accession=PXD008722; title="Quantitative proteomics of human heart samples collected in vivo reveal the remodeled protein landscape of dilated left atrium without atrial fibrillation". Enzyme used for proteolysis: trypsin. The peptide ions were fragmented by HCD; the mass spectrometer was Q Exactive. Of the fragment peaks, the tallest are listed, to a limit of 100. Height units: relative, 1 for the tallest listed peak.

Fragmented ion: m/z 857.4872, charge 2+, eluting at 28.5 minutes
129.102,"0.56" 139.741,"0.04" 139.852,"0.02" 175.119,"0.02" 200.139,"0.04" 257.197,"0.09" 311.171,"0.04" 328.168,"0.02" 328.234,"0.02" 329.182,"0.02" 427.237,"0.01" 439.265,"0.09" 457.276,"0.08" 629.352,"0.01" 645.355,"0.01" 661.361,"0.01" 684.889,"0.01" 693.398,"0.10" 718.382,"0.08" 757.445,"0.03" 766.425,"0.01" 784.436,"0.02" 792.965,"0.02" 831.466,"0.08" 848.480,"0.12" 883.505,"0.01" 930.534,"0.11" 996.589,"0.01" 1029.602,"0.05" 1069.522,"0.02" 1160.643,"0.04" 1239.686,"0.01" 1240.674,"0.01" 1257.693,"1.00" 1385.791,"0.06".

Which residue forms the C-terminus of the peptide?
Arginine [R].

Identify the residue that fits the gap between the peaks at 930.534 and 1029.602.
Here the gap is 99.068, a match for valine (V) with its residue mass of 99.068.

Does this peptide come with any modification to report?
No modifications to list.

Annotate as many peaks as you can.
- 175.119: y1 +R
- 661.361: y6
- 718.382: y7 +G
- 831.466: y8 +L
- 930.534: y9 +V
- 1029.602: y10 +V
- 1160.643: y11 +M
- 1257.693: y12 +P
- 629.352: y12 2+
- 1385.791: y13 +K
- 693.398: y13 2+
- 757.445: y14 2+ +K
- 792.965: y15 2+ +A
- 329.182: b3 +EAK
- 457.276: b4 +K
- 784.436: b7 +PMV
- 883.505: b8 +V
- 996.589: b9 +L
- 1239.686: y12-H2O
- 1240.674: y12-NH3
- 684.889: y13-NH3 2+
- 311.171: b3-H2O
- 439.265: b4-H2O
- 766.425: b7-H2O
- 848.480: p-H2O 2+
- 200.139: int. AK
- 257.197: int. KK
- 328.168: int. PMV
- 328.234: int. AKK
- 427.237: int. PMVV

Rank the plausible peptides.
EAKKPMVVLGSSALQR [99%]